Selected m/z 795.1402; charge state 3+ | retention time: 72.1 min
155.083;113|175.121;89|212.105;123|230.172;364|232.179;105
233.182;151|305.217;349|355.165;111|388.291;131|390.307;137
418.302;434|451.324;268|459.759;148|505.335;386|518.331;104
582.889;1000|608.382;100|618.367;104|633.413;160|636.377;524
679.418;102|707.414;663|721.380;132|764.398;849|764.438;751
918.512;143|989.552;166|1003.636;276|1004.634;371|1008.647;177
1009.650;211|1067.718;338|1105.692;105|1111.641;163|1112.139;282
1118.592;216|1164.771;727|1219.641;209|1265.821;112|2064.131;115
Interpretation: [+304.2071]-LSMAGPGAETPPSK[+304.2071]K[+304.2071], very strong
Molecular formula: C87[13C]21H182N20[15N]6O30S; Precursor mass error: +9.4 ppm; Share of listed intensity explained: 66%; Organism: Mus musculus; Measured neutral mass: 2382.399 Da
Marked peaks: int. GP 155.083 | int. GPG 212.105 | intact tag 305.217 | int. PGAE 355.165 | a1 390.307 | b1 418.302 | y1 451.324 | b2 505.335 | y5 2+ 582.889 | a3 608.382 | b3-H2O 618.367 | y6 2+ 633.413 | b3 636.377 | a4 679.418 | b4 707.414 | b5 764.438 | b7 918.512 | b8 989.552 | y4 1067.718 | b9 1118.592 | y5 1164.771 | b10 1219.641 | y6 1265.821

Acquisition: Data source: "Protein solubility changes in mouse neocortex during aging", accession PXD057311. organism=Mus musculus. Recorded for this sample: run type: fraction series; material: neocortex; fraction: basic pH fraction 20. Proteins were proteolysed with trypsin. Note that the data were acquired on Orbitrap Exploris 480 with HCD fragmentation.